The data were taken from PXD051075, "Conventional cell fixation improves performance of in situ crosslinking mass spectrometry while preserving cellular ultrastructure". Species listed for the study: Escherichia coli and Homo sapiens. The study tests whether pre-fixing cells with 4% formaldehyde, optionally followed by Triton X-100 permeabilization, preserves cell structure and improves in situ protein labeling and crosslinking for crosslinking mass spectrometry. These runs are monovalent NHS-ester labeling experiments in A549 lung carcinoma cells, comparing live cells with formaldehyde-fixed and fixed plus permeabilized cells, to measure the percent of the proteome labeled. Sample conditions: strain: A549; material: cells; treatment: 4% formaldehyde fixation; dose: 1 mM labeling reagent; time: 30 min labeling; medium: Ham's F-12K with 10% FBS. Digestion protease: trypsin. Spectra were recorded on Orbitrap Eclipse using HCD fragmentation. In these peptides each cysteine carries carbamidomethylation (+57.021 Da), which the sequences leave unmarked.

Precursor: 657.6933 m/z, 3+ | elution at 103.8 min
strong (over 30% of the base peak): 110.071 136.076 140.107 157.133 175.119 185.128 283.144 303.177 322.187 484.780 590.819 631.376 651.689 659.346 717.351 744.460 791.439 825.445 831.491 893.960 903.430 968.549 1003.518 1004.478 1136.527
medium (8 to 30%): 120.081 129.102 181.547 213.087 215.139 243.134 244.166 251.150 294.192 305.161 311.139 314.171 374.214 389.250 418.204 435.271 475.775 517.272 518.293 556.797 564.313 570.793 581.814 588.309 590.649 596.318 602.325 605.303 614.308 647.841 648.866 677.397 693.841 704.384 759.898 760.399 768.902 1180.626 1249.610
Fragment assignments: 110.071 (imm(H)), 157.133 (a1), 175.119 (y1), 213.087 (PD internal), 215.139 (TL internal), 243.134 (LE internal), 251.150 (HL internal), 294.192 (a2), 305.161 (b2-NH3), 322.187 (b2), 389.250 (y3), 435.271 (b3), 475.775 (y8-H2O++), 484.780 (y8++), 518.293 (y4), 564.313 (b4), 570.793 (b9++), 581.814 (y10-H2O++), 590.819 (y10++), 596.318 (y15+++), 605.303 (b10-H2O++), 614.308 (b10++), 631.376 (y5), 647.841 (y11++), 651.689 (precursor-H2O+++), 677.397 (b5), 704.384 (y12++), 744.460 (y6), 759.898 (y13-H2O++), 760.399 (y13-H2O++ 13C), 768.902 (y13++), 791.439 (b6), 825.445 (y14++), 831.491 (y7), 968.549 (y8), 1003.518 (b8), 1180.626 (y10)
Top candidate: K(+56.03)HLEINPDHSIIETLR, moderate, 80% / (+56.03)-KHLEINPDHSIIETLR, very low, 10%
Source protein: Heat shock protein HSP 90-alpha (HSP90AA1, P07900)